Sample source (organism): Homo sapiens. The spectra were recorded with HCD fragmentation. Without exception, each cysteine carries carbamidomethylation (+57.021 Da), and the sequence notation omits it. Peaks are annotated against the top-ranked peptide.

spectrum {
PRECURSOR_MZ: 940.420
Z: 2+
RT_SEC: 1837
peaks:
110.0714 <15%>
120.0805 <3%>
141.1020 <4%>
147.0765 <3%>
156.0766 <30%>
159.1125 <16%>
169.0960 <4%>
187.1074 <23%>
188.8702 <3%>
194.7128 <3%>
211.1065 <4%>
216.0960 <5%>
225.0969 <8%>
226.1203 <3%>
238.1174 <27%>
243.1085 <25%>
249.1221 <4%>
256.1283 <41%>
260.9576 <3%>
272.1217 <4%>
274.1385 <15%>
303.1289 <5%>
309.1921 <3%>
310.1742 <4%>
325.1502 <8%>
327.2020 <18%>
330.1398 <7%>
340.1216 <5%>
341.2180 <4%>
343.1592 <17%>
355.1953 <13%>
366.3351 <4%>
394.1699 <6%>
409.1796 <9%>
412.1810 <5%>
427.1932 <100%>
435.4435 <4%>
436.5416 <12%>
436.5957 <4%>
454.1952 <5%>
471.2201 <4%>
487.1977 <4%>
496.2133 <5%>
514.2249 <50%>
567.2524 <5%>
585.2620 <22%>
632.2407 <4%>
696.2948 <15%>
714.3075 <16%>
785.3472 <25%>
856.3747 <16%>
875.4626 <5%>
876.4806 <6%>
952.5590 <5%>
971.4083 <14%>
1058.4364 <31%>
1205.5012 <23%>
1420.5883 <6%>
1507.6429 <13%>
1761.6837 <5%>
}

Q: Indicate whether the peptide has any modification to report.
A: Yep: deamidation on Q13.

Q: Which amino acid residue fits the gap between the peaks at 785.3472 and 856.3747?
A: The spacing comes out at 71.0275. That corresponds to alanine (A), residue mass 71.0371.

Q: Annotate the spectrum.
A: 156.0766 y1 +H, 243.1085 y2 +S, 330.1398 y3 +S, 427.1932 y4 +P, 514.2249 y5 +S, 585.2620 y6 +A, 714.3075 y7 +Q[Deamidated], 785.3472 y8 +A, 856.3747 y9 +A, 971.4083 y10 +D, 1058.4364 y11 +S, 1205.5012 y12 +F, 1420.5883 y14 +SQ, 1507.6429 y15 +S, 187.1074 b2 +VS, 274.1385 b3 +S, 225.0969 y2-H2O, 409.1796 y4-H2O, 496.2133 y5-H2O, 567.2524 y6-H2O, 696.2948 y7-H2O, 169.0960 b2-H2O, 256.1283 b3-H2O, 355.1953 b4-H2O, 159.1125 a2, 216.0960 internal-SQ, 272.1217 internal-AAQ[Deamidated], 303.1289 internal-SSQ, 343.1592 internal-AAQ[Deamidated]A, 110.0714 immonium H, 120.0805 immonium F

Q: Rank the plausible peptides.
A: VSSVSSQFSDAAQ[Deamidated]ASPSSH (0.99)